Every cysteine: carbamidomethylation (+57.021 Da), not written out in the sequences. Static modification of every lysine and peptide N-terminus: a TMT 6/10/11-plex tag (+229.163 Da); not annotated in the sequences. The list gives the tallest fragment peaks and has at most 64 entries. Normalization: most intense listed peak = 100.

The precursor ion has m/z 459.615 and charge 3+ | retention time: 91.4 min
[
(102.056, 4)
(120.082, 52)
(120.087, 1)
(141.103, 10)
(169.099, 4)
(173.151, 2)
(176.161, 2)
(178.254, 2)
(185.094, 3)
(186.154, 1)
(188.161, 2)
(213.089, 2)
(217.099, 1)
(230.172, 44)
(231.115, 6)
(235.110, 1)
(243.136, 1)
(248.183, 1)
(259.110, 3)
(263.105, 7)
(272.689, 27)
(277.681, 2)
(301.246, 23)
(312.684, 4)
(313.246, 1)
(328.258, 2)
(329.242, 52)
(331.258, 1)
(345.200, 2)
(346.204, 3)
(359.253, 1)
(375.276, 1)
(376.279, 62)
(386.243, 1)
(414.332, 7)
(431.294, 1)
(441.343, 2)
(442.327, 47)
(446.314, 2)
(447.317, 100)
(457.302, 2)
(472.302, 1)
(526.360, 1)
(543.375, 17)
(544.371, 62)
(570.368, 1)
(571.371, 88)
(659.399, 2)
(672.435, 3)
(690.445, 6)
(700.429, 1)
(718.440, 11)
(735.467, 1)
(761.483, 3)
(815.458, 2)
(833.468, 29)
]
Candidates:
#1 VIEFDPAK - confident, 99%
Modified residues: only the fixed ones | Share of listed intensity explained: 92% | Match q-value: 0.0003 | Protein match: 4-hydroxy-3-methylbut-2-enyl diphosphate reductase (ispH, B8G2Q3) | Species: Desulfitobacterium hafniense | Observed mass: 1375.823 Da
What each peak is:
| m/z | ion |
|---|---|
| 102.056 | imm. E |
| 120.082 | imm. F |
| 141.103 | internal-PA-CO |
| 169.099 | internal-PA |
| 185.094 | internal-DP-CO |
| 213.089 | internal-DP |
| 230.172 | tag ion |
| 235.110 | internal-FD-CO |
| 243.136 | internal-IE |
| 263.105 | internal-FD |
| 272.689 | y(3)^2 |
| 301.246 | a(1) |
| 329.242 | b(1) |
| 359.253 | y(1)-NH3 |
| 376.279 | y(1) |
| 414.332 | a(2) |
| 442.327 | b(2) |
| 447.317 | y(2) |
| 526.360 | y(3)-H2O |
| 543.375 | a(3) |
| 544.371 | y(3) |
| 571.371 | b(3) |
| 659.399 | y(4) |
| 690.445 | a(4) |
| 700.429 | b(4)-H2O |
| 718.440 | b(4) |
| 815.458 | b(5)-H2O |
| 833.468 | b(5) |

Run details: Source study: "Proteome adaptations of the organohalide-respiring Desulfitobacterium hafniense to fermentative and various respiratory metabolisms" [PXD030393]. organism=Desulfitobacterium hafniense DCB-2. Conditions of this sample: strain: DCB-2; material: cells; extract: OFF-Gel peptide fraction; fraction: 01. Proteolysis was carried out with trypsin. Precursors were fragmented using HCD; instrument: Orbitrap Fusion Lumos.